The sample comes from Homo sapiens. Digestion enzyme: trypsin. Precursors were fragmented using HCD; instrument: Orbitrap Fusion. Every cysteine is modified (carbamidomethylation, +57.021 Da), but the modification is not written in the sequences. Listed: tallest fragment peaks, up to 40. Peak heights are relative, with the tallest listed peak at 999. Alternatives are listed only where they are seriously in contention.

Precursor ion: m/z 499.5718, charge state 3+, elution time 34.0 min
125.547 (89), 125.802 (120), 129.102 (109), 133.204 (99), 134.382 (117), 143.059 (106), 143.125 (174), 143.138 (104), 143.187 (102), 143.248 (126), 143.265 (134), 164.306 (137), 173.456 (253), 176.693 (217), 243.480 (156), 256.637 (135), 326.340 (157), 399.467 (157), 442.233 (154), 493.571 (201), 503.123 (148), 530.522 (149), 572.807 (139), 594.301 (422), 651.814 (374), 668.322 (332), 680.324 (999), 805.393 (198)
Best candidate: HGDGYR[+6.0201]HPESSSR[+6.0201] 99%
Formula: C48[13C]12H89N23O22; Theoretical neutral mass: 1495.6955 Da; Precursor error: -1.3 ppm; Intensity explained: 48%; Cleavages seen: 6 of 12; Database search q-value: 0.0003; From protein: ATP-dependent RNA helicase DDX42 (DDX42, Q86XP3); Residues: 840-852; Observed mass: 1495.694 Da; Order taken from the database: G4-R6, P8-E9, S10-R13
Fragment assignments: 442.233 = y4, 668.322 = y6, 805.393 = y7, 594.301 = y10^2+, 651.814 = y11^2+, 680.324 = y12^2+, 493.571 = prec-H2O^3+